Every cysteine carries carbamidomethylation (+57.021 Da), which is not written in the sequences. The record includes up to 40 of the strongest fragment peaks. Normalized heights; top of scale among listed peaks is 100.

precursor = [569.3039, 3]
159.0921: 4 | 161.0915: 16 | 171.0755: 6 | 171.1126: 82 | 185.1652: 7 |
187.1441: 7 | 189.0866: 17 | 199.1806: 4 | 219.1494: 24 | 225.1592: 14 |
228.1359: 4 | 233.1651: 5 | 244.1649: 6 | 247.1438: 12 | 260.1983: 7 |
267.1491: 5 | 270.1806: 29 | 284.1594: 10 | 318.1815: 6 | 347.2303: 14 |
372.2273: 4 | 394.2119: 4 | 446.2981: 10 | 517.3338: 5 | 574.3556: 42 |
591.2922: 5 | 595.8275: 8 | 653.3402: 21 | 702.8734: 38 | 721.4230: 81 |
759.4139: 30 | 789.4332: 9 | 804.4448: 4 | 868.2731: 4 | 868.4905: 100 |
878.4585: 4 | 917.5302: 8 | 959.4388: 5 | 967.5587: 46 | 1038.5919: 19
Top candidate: STIVDCLKDLDVSIK 99%
Modified residues: only the fixed ones
Molecular formula: C73H128N18O26S
Calculated mass: 1704.8968 Da
Bonds covered: 9 of 14
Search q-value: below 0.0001
Protein: AP-1 complex subunit gamma (Ap1g1, A0A8C2MXJ3)
Position in protein: 351-365
Neutral mass: 1704.890 Da
Order not fixed by the main ion series: S1-T2, C6-L7, D9-D11, I14-K15
Identified fragments: 260.1983 (y2), 347.2303 (y3), 446.2981 (y4), 789.4332 (y7), 917.5302 (y8), 595.8275 (y10²⁺), 653.3402 (y11²⁺), 702.8734 (y12²⁺), 759.4139 (y13²⁺), 189.0866 (b2), 171.0755 (b2-H2O), 284.1594 (b3-H2O), 161.0915 (a2)
Likely co-fragmented peptide: VAVFFGGLSIK (2+), giving 171.1126 (b2), 270.1806 (b3), 517.3338 (y5), 574.3556 (y6), 721.4230 (y7), 868.4905 (y8), 967.5587 (y9), 1038.5919 (y10)

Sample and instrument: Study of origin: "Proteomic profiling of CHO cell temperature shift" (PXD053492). Sample origin: Cricetulus griseus. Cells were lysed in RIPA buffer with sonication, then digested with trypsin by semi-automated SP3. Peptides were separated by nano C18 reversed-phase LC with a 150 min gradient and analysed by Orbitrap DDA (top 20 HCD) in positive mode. Conditions of this sample: strain: CHO-K1 (monoclonal antibody producing); material: cells; medium: SFM-II; treatment: 37 °C (no shift). Digestion of the proteins employed trypsin. Data were collected with HCD fragmentation on Orbitrap Eclipse.